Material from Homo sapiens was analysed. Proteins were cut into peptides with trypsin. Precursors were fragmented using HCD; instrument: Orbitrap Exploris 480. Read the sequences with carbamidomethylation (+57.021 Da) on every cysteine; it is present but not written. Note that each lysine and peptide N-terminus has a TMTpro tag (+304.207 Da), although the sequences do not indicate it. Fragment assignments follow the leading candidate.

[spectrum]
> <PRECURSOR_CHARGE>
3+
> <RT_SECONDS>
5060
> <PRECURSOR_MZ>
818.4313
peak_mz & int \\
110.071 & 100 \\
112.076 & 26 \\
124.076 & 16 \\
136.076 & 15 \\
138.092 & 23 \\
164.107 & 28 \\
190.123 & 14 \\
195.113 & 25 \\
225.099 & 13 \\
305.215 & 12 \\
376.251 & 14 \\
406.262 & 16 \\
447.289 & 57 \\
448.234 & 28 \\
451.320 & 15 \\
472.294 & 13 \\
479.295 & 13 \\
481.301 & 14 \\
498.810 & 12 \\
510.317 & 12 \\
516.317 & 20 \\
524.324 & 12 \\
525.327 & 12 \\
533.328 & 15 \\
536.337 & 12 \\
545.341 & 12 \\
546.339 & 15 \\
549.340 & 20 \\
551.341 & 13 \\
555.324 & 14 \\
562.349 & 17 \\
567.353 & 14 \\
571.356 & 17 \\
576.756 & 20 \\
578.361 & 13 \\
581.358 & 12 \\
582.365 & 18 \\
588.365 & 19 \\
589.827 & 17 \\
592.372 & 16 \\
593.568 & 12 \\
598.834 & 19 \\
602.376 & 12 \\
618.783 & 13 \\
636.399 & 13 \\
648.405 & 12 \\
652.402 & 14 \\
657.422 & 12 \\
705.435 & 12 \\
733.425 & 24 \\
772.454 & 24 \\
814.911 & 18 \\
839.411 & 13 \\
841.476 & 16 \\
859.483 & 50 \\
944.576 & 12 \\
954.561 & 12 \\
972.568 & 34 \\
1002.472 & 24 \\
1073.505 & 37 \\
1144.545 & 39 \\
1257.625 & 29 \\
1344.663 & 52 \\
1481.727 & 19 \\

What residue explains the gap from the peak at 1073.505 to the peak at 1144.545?
Spacing 71.040 -> alanine (A), residue mass 71.037.

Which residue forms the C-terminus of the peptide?
That is arginine (R).

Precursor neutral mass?
With 1.00728 as the proton mass, (m/z − 1.00728) × 3 = 2452.272 Da.

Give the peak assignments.
y(3) 448.234, y(6) 839.411, y(7) 1002.472, y(8) 1073.505, y(9) 1144.545, y(10) 1257.625, y(11) 1344.663, y(12) 1481.727, b(1) 376.251, b(2) 447.289, b(4) 657.422, b(5) 772.454, b(6) 859.483, b(7) 972.568, b(8) 2+ 555.324, b(9) 2+ 598.834, b(6)-H2O 841.476, b(7)-H2O 954.561, b(9)-H2O 2+ 589.827, a(7) 944.576, int HS 225.099, Imm-H 110.071, Imm-Y 136.076, tag ion 305.215

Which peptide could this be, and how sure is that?
AAPLDSIHSLAAYYIDCIR
Confidence: 99%

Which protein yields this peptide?
Fatty acid synthase (FASN, P49327), residues 2276 to 2294.

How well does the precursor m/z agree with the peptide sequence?
Expected m/z 818.4321; deviation -1.0 ppm.

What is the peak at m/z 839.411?
The peak at m/z 839.411 comes from y(6), that is, the last 6 residues (YIDCIR), charge 1+.